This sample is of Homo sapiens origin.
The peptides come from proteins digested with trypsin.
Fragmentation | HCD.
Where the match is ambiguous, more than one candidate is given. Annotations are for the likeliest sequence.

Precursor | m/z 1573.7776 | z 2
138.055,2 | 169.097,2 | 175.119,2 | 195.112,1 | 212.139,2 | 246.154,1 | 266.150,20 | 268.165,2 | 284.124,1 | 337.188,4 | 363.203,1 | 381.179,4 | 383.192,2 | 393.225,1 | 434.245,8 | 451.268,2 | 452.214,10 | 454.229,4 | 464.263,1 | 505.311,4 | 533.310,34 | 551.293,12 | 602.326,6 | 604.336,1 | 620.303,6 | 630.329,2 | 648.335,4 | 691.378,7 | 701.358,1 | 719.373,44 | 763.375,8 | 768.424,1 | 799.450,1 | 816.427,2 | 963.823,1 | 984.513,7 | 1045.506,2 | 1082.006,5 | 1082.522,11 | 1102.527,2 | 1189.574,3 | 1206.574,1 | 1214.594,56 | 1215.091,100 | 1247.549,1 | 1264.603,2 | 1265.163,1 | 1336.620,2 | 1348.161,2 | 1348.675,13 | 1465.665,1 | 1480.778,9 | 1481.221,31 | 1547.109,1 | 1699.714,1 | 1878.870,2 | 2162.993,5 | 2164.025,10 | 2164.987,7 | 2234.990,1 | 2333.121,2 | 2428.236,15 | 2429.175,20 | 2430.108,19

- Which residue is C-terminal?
  Arginine (R)

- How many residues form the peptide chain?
  A total of 34 residues.

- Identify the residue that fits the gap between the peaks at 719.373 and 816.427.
  A residue mass of 97.053, that of proline (P), matches the observed gap of 97.054.

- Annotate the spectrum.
  175.119: y1, 246.154: y2, 393.225: y3, 464.263: y4, 551.293: y5, 763.375: y7, 1045.506: y11, 1102.527: y12, 1189.574: y13, 1336.620: y14, 2162.993: y23, 1082.006: y23 2+, 1214.594: y26 2+, 1348.161: y29 2+, 284.124: b3, 381.179: b4, 452.214: b5, 620.303: b7, 719.373: b8, 816.427: b9, 984.513: b11, 701.358: b8-H2O, 691.378: a8, 266.150: internal-APP, 268.165: internal-PAV, 337.188: internal-APPA, 363.203: internal-PPAP, 533.310: internal-PPAPAV, 1215.091: y26 2+ isotope

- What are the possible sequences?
  1. DAPPAPAVPPAPPAQASFGAFSGPGGAPDSAFAR [0.99]